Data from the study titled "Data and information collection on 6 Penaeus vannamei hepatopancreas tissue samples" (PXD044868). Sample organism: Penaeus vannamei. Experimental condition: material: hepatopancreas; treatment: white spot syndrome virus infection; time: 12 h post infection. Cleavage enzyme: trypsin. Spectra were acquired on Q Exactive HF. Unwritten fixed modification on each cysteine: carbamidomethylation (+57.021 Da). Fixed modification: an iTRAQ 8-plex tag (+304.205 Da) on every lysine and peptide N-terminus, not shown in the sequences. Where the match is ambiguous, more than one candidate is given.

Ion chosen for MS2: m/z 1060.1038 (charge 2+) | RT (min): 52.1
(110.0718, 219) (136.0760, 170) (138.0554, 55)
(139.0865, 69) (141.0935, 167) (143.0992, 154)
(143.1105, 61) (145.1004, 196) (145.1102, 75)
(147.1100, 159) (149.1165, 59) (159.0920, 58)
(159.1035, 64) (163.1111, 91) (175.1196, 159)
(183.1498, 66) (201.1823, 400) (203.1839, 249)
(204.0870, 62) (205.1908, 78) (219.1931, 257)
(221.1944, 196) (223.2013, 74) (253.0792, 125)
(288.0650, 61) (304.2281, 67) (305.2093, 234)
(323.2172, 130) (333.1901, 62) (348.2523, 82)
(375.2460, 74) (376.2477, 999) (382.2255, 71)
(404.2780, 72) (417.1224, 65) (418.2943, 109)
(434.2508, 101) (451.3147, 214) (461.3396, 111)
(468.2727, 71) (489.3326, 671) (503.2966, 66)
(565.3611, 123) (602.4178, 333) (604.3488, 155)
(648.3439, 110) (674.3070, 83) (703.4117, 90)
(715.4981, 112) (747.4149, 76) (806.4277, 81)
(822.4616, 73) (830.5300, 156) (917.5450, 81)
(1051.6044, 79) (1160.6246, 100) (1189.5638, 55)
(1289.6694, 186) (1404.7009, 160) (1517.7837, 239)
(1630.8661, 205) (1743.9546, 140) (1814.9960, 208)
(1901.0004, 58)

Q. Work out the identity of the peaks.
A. {"175.12": "y1 +R", "333.19": "y3 +AS", "503.30": "y5 +GI", "604.35": "y6 +T", "703.41": "y7 +V", "917.55": "y9 +TI", "1160.62": "y11 +NE", "1289.67": "y12 +E", "1404.70": "y13 +D", "1517.78": "y14 +L", "1630.87": "y15 +I", "1743.95": "y16 +I", "376.25": "b1 +A", "489.33": "b2 +I", "602.42": "b3 +I", "715.50": "b4 +L", "830.53": "b5 +D", "348.25": "a1", "461.34": "a2"}

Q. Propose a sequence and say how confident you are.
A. AIILDENETIVTGIASR 99%

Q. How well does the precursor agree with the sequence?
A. The error is +4.3 ppm relative to the theoretical m/z of 1060.0992.